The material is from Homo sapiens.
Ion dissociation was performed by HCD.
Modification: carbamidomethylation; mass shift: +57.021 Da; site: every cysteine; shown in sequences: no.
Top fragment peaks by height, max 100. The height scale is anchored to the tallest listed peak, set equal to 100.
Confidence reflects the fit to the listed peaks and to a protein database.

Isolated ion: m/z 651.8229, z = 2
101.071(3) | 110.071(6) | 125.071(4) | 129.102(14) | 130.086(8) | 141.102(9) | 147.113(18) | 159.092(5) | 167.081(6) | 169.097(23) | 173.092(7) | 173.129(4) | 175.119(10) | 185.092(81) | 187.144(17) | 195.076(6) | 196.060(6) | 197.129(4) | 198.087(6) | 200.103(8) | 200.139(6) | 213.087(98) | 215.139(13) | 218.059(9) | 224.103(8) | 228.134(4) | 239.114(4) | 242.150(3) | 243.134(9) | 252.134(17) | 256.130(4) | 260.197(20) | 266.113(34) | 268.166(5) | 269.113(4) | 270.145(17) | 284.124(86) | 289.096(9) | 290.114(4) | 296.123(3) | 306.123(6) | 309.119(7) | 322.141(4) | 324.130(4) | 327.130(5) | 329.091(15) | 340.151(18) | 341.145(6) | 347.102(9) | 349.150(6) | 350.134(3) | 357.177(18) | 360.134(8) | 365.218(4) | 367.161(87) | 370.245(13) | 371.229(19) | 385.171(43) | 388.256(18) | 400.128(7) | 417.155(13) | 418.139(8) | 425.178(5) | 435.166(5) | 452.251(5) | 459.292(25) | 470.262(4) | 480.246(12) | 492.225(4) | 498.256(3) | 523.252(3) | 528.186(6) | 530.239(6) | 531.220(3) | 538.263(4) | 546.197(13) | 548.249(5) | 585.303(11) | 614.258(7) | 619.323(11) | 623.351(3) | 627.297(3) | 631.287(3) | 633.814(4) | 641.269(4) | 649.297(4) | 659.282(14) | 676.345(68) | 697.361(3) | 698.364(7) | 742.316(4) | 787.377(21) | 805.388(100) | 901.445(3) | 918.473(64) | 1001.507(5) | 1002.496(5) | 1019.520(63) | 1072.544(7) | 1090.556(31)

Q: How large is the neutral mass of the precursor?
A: Neutral mass = 2 × (m/z − 1.00728) = 1301.631 Da.

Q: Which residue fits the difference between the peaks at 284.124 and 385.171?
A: Here the gap is 101.047, a match for threonine (T) with its residue mass of 101.048.

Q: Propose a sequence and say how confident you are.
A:
- DPATIEGCAQLK (prob. 0.99)

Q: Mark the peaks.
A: 101.071: imm(Q), 129.102: y1-H2O, 130.086: y1-NH3, 141.102: int(PA-CO), 147.113: y1, 169.097: int(PA), 173.092: int(AT), 185.092: a2, 187.144: int(TI-CO), 195.076: b2-H2O, 197.129: int(TI-H2O), 200.103: int(AQ), 213.087: b2, 215.139: int(TI), 218.059: int(GC), 242.150: int(QL), 243.134: int(IE), 252.134: int(PAT-H2O), 256.130: a3, 260.197: y2, 266.113: b3-H2O, 270.145: int(PAT), 284.124: b3, 289.096: int(GCA), 329.091: int(EGC-H2O), 347.102: int(EGC), 357.177: a4, 360.134: int(CAQ), 367.161: b4-H2O, 370.245: y3-H2O, 371.229: y3-NH3, 385.171: b4, 388.256: y3, 417.155: int(GCAQ), 418.139: int(EGCA), 459.292: y4, 470.262: a5, 480.246: b5-H2O, 498.256: b5, 585.303: y11-H2O++, 619.323: y5, 627.297: b6, 676.345: y6, 787.377: y7-H2O, 805.388: y7, 901.445: y8-NH3, 918.473: y8, 1001.507: y9-H2O, 1002.496: y9-NH3, 1019.520: y9, 1072.544: y10-H2O, 1090.556: y10